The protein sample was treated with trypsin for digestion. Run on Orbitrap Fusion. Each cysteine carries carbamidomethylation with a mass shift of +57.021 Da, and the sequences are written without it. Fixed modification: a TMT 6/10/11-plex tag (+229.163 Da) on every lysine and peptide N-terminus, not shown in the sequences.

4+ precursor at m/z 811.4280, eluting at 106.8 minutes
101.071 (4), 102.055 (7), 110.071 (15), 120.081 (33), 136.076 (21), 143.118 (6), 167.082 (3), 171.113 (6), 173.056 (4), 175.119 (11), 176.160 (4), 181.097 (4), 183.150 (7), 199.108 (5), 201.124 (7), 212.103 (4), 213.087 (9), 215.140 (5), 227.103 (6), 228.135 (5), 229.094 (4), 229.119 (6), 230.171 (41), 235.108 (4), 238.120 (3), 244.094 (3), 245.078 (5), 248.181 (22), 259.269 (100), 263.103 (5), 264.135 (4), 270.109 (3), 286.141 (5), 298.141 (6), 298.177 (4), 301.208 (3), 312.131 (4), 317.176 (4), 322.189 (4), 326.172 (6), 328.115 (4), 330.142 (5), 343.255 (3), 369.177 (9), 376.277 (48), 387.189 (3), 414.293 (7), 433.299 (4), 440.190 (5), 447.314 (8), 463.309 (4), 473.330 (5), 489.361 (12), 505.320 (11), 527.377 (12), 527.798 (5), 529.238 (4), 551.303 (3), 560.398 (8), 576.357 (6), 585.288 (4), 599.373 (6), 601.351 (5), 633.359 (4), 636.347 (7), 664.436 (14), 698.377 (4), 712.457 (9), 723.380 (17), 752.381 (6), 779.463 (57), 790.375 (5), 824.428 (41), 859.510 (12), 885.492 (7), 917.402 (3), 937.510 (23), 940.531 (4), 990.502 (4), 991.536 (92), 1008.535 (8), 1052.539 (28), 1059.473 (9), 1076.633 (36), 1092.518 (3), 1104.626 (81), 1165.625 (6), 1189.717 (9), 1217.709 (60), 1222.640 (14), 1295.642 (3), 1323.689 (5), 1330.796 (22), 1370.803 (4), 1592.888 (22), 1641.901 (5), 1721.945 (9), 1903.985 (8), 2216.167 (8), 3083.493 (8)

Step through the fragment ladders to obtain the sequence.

The 4+ precursor at m/z 811.4280 corresponds to a neutral mass of 3241.683 Da.

From a start of water plus a proton (19.018), the y ions read from the C-terminal end:
y1 175.119: +156.101 = R
y2 322.189: +147.070 = F
y(n) 636.347: +314.158 = a stretch of undetermined residues
y(n) 723.380: +87.033 = S
y(n) 824.428: +101.048 = T
y(n) 937.510: +113.082 = L/I
y(n) 1052.539: +115.029 = D
y(n) 1165.625: +113.086 = L/I
y(n) 1222.640: +57.015 = G
y(n) 1323.689: +101.049 = T
Intact peptide (MH+) less the final y ion: 1919.00 = a stretch of undetermined residues

The b series goes from the N-terminus, and its starting value is a proton (1.007):
b1 301.208: +300.201 = A with the terminal +229.16
b2 414.293: +113.085 = L/I
b3 527.377: +113.084 = L/I
b4 664.436: +137.059 = H
b5 779.463: +115.027 = D
b7 991.536: +212.073 = a gap that fits D + P (order open)
b8 1104.626: +113.090 = L/I
b9 1217.709: +113.083 = L/I
b10 1330.796: +113.087 = L/I
b12 1592.888: +262.092 = a gap that fits D + F, or M + M (order open)
b13 1721.945: +129.057 = E

The complement of y 1323.689 lies 198.06 from b 1721.945: a stretch of undetermined residues

From these steps alone: ALLHD{212.073}LLL{262.092}E{198.06}TGLDLTS{314.158}FR. L is written for L/I.

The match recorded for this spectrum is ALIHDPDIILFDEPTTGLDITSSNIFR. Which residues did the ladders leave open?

212.073 Da is PD, whose residues add up to 212.080.
262.092 Da is FD, whose residues add up to 262.095.
198.06 Da is PT, whose residues add up to 198.100.
314.158 Da is SNI, whose residues add up to 314.159.
The whole peptide comes to 3241.707 Da, against 3241.683 measured.

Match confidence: very likely
Fragment assignments: imm E (102.055) | imm H (110.071) | imm F (120.081) | internal-GL-CO (143.118) | internal-GL (171.113) | y1 (175.119) | internal-PT-H2O (181.097) | internal-PT (199.108) | internal-DI-CO (201.124) | internal-DP (213.087) | internal-IT (215.140) | internal-EP (227.103) | internal-NI (228.135) | internal-DI (229.119) | intact tag (230.171) | internal-FD-CO (235.108) | internal-DE (245.078) | internal-FD (263.103) | internal-GLD (286.141) | b1 (301.208) | y2 (322.189) | internal-PDI (326.172) | internal-DPD (328.115) | internal-TGLD (387.189) | b2 (414.293) | b3 (527.377) | internal-PTTGLD (585.288) | y5 (636.347) | b4 (664.436) | y6 (723.380) | b5 (779.463) | y7 (824.428) | y8 (937.510) | b7 (991.536) | y9 (1052.539) | a8 (1076.633) | b8 (1104.626) | y10 (1165.625) | a9 (1189.717) | b9 (1217.709) | y11 (1222.640) | y12 (1323.689) | b10 (1330.796) | b12 (1592.888) | b13 (1721.945)